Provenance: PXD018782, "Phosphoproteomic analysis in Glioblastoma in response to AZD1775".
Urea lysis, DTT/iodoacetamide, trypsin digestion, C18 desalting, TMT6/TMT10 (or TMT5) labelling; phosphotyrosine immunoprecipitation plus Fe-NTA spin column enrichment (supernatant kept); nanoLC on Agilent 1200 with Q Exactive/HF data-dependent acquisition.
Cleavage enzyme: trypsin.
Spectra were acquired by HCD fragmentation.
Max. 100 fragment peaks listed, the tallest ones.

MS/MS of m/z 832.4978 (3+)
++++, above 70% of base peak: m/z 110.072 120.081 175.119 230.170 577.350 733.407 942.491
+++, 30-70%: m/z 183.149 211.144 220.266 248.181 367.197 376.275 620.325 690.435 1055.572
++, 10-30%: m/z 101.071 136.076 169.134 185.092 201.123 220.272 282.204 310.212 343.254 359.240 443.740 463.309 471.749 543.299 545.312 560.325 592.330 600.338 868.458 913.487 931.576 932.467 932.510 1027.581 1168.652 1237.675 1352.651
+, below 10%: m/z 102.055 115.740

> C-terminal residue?
Lysine (K)

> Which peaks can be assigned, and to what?
101.071 is Q immonium | 230.170 is tag ion | 310.212 is internal-PLV | 343.254 is b1 | 376.275 is y1 | 463.309 is y2 | 560.325 is y3-NH3 | 577.350 is y3 | 600.338 is b3 | 690.435 is y4 | 931.576 is y6 | 942.491 is b7 | 1027.581 is a8 | 1055.572 is b8 | 1168.652 is b9 | 1237.675 is b10-H2O

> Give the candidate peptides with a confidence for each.
  (tmt)-IPC(cam)VDAGLISPLVQLLNSK(tmt) - 99%
Likely interfering peptide: (tmt)-ENFIPTIVNFSAEEISDAIR, 3+, precursor 832.11. Ions: 175.119 is y1 | 359.240 is y3 | 620.325 is b3 | 733.407 is b4 | 932.467 is y8